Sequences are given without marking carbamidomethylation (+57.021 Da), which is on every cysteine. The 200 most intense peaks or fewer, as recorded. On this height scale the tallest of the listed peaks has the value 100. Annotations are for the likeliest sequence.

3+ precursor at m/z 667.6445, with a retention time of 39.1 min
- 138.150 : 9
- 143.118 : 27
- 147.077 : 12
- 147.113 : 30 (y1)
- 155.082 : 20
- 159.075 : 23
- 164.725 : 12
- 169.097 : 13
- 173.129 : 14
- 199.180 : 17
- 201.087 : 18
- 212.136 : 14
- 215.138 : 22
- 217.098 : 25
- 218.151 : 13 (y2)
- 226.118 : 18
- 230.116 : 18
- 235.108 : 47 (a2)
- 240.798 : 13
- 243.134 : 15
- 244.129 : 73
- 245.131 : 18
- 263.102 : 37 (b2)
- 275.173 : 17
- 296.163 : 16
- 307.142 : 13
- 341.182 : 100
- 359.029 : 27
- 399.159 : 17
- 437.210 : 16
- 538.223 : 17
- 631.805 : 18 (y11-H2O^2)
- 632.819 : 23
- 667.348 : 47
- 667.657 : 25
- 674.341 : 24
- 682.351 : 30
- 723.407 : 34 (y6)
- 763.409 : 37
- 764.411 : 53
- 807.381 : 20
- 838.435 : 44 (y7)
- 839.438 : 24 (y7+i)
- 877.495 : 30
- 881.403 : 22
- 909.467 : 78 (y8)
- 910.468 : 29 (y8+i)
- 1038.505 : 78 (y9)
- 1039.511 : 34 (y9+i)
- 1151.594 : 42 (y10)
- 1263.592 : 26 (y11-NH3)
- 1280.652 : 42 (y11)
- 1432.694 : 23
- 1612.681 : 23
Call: FDGNSAEEIEADYDKVAK
Match confidence: secure, 99%
Other candidates: -
Modified residues: none
Chemical formula: C86H129N21O34
Precursor error: +5.3 ppm
Bonds covered: 9 of 17
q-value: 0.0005
Species: Anaerostipes caccae
Observed mass: 1999.912 Da

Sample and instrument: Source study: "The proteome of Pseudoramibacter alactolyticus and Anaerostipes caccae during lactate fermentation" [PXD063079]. The study covers Anaerostipes caccae and Pseudoramibacter alactolyticus. Cleavage enzyme: trypsin. Mass spectrometer: Q Exactive. Fragmentation method: HCD.